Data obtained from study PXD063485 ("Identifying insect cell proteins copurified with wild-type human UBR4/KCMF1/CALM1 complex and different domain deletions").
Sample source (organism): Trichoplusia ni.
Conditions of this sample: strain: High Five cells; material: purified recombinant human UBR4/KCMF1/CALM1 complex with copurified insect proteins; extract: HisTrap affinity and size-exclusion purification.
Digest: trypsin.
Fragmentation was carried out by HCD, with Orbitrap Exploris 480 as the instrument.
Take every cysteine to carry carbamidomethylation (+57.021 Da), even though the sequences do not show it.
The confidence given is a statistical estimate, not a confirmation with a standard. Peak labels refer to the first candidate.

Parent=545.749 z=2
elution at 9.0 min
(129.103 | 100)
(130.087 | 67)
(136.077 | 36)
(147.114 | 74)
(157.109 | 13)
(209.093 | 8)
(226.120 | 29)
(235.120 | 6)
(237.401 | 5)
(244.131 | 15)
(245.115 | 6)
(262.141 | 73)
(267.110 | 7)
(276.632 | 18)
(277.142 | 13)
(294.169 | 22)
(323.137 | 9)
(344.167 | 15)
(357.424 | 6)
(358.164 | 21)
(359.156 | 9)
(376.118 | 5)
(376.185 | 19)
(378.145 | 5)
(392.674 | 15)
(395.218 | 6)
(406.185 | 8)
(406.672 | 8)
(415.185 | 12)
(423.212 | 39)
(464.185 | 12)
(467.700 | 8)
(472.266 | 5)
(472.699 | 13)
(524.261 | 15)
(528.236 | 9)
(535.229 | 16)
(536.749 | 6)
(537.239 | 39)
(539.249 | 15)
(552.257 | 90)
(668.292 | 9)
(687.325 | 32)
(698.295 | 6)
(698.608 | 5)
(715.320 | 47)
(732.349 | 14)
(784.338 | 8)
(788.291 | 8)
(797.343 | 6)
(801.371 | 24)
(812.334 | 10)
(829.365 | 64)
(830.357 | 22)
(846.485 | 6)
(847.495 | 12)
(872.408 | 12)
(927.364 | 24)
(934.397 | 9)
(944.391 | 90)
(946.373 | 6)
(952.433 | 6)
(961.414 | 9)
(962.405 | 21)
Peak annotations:
- y1-H2O, 129.103
- y1-NH3, 130.087
- imm Y, 136.077
- y1, 147.114
- y2-H2O, 244.131
- y2-NH3, 245.115
- y2, 262.141
- int HE, 267.110
- b4++, 276.632
- b2-NH3, 277.142
- b2, 294.169
- b5++, 358.164
- y3-NH3, 359.156
- y3, 376.185
- a3, 395.218
- b3-NH3, 406.185
- b6-NH3++, 406.672
- b6++, 415.185
- b3, 423.212
- b7-NH3++, 464.185
- y7++, 467.700
- b7++, 472.699
- a4, 524.261
- b4-NH3, 535.229
- parent-H2O++, 536.749
- parent-NH3++, 537.239
- y4, 539.249
- b4, 552.257
- y5, 668.292
- a5, 687.325
- b5-NH3, 698.295
- b5, 715.320
- y6, 797.343
- a6, 801.371
- b6-NH3, 812.334
- b6, 829.365
- b7-NH3, 927.364
- y7, 934.397
- b7, 944.391
Ranking:
1. RHEEYNDK (near certain)
Mods: none
Calculated mass: 1089.4839 Da
Intensity explained: 81%
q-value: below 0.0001
Protein: La-related protein 1-like (LOC113508673, A0A7E5X2W4)
Organism: Trichoplusia ni
Residues whose order the peaks leave open: none